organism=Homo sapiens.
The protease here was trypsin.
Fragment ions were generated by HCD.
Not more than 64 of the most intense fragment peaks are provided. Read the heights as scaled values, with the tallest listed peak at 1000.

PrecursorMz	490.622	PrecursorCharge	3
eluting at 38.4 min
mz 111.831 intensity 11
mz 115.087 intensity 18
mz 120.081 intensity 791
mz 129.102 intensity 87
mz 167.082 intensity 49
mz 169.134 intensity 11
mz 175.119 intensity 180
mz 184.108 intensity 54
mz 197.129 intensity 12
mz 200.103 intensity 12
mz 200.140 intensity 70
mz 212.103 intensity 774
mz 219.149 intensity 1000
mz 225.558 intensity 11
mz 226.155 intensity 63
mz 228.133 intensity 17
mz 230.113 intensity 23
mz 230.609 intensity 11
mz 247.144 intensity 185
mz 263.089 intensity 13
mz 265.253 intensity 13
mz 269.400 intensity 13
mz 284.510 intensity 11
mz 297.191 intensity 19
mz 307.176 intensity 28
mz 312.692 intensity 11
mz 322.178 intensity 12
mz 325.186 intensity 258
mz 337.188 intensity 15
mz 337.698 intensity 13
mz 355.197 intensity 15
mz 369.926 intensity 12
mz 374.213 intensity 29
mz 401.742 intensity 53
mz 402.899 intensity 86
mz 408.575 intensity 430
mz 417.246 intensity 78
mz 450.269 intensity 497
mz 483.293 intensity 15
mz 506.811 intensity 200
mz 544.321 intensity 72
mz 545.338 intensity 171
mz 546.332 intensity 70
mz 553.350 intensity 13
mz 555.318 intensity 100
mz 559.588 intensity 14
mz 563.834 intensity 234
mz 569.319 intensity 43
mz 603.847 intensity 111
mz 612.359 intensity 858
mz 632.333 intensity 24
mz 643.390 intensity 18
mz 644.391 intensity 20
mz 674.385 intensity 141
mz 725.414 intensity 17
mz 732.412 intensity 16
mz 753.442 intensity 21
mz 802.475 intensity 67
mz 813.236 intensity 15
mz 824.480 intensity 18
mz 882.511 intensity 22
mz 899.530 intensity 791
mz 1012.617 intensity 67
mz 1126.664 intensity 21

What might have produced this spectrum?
{"FVPNLPKEKLER": 0.99}

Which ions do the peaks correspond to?
120.081 is immonium F, 169.134 is int. VP-CO, 175.119 is y1, 184.108 is int. PN-CO, 197.129 is int. VP, 200.140 is int. NL-CO, 212.103 is int. PN, 219.149 is a2, 226.155 is int. PK, 228.133 is int. NL, 247.144 is b2, 325.186 is int. PNL, 337.188 is int. PKE-H2O, 337.698 is y5++, 355.197 is int. PKE, 401.742 is y6++, 408.575 is y10+++, 417.246 is y3, 450.269 is y7++, 483.293 is int. PKEK, 506.811 is y8++, 545.338 is y4, 555.318 is y9-NH3++, 563.834 is y9++, 603.847 is y10-NH3++, 612.359 is y10++, 674.385 is y5, 802.475 is y6, 882.511 is y7-NH3, 899.530 is y7, 1012.617 is y8, 1126.664 is y9